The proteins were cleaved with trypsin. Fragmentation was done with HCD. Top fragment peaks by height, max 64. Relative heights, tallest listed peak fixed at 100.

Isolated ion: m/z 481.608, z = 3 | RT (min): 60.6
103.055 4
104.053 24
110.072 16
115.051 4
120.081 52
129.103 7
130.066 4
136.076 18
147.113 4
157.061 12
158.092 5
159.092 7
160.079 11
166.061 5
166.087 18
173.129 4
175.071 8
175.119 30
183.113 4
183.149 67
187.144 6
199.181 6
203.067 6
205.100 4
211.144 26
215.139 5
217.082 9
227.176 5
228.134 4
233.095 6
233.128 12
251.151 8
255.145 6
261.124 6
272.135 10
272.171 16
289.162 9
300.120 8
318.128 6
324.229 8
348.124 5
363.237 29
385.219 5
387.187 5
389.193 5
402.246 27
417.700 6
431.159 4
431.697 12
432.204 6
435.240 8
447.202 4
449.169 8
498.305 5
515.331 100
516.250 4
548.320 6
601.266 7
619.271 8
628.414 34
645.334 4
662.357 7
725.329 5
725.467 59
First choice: MTDTIGVPILLNR (99%)
Mods: none
Chemical formula: C63H111N17O19S
Intensity explained: 64%
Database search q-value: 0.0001
Ion assignments:
104.053,imm M
158.092,y1-NH3
175.119,y1
183.149,internal PI-CO
187.144,internal TI-CO
199.181,internal IL-CO
205.100,a2
211.144,internal PI
215.139,internal TI
217.082,internal TD
227.176,internal IL
228.134,internal LN
233.095,b2
272.135,y2-NH3
289.162,y2
300.120,internal TDT-H2O
318.128,internal TDT
324.229,internal PIL
348.124,b3
363.237,y6²⁺
385.219,y3-NH3
387.187,internal DTIG
402.246,y3
431.159,b4-H2O
449.169,b4
498.305,y4-NH3
515.331,y4
601.266,b6-H2O
619.271,b6
628.414,y5
725.467,y6